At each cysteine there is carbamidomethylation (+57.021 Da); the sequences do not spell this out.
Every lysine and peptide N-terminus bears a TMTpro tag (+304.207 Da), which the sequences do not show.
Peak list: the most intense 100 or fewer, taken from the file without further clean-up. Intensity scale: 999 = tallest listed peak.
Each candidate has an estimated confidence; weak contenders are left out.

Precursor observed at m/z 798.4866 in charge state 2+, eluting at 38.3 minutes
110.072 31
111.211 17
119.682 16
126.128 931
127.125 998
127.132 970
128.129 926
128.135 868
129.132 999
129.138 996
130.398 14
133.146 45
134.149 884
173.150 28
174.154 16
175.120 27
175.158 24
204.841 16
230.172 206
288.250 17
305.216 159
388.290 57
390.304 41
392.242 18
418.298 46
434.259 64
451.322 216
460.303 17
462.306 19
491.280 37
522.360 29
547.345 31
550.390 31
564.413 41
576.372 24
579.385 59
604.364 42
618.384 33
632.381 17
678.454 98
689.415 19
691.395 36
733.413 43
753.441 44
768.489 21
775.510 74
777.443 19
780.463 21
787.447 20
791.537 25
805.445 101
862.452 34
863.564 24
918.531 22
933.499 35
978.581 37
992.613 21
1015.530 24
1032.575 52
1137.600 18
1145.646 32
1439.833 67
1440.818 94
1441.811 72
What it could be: {"EGLSNINLK": "confident"}
Mods: only the fixed ones
Molecular formula: C58[13C]14H124N14[15N]4O21
Precursor error: +2.9 ppm
Intensity explained: 86%
Bond coverage: 8 of 8
Organism: Mus musculus
Neutral mass: 1594.959 Da
Fragment matches:
126.128 tag reporter
127.125 tag reporter
127.132 tag reporter
128.129 tag reporter
128.135 tag reporter
129.132 tag reporter
129.138 tag reporter
133.146 tag reporter
134.149 tag reporter
305.216 intact tag
434.259 b1
451.322 y1
491.280 b2
564.413 y2
576.372 a3
604.364 b3
678.454 y3
691.395 b4
777.443 a5
787.447 b5-H2O
791.537 y4
805.445 b5
918.531 b6
992.613 y6
1015.530 b7-NH3
1032.575 b7
1145.646 b8

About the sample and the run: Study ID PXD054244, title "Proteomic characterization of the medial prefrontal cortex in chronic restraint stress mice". Organism: Mus musculus. Sample details: material: medial prefrontal cortex. Protease for the digest: trypsin. Spectra were acquired on Orbitrap Fusion Lumos.